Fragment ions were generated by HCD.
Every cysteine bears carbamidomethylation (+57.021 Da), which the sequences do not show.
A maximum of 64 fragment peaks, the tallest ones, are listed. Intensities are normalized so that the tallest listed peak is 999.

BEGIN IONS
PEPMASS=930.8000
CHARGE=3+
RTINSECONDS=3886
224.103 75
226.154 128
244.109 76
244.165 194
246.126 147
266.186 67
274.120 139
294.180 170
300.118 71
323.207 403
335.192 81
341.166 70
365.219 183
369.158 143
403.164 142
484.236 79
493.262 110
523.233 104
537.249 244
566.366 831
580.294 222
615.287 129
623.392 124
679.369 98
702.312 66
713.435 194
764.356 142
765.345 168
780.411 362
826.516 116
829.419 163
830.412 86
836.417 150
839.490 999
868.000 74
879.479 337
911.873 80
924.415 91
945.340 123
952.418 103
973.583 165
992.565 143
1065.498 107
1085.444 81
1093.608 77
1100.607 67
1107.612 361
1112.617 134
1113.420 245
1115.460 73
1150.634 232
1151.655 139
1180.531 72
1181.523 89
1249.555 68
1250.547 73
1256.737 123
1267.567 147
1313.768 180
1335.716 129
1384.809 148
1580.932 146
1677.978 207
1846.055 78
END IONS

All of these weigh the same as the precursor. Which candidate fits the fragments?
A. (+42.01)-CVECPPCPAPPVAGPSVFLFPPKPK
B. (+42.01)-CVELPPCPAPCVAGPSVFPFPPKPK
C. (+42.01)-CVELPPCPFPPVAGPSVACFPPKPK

(A)
Ion types: b and y; matched: 15 for A, 3 for B and 3 for C.

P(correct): 0.99
Fragment ions: y(2)-H2O at 226.15, y(2) at 244.17, a(2) at 274.12, int. PPV at 294.18, int. PPK at 323.21, int. APPV at 365.22, a(3) at 403.16, int. PPCPA at 523.23, y(5) at 566.37, y(6) at 713.44, y(7) at 826.52, y(16) 2+ at 839.49, b(7) at 945.34, y(8) at 973.58, y(21) 2+ at 1100.61, b(9) at 1113.42, y(11) at 1256.74, y(12) at 1313.77, y(13) at 1384.81, y(15) at 1580.93, y(16) at 1677.98, y(18) at 1846.06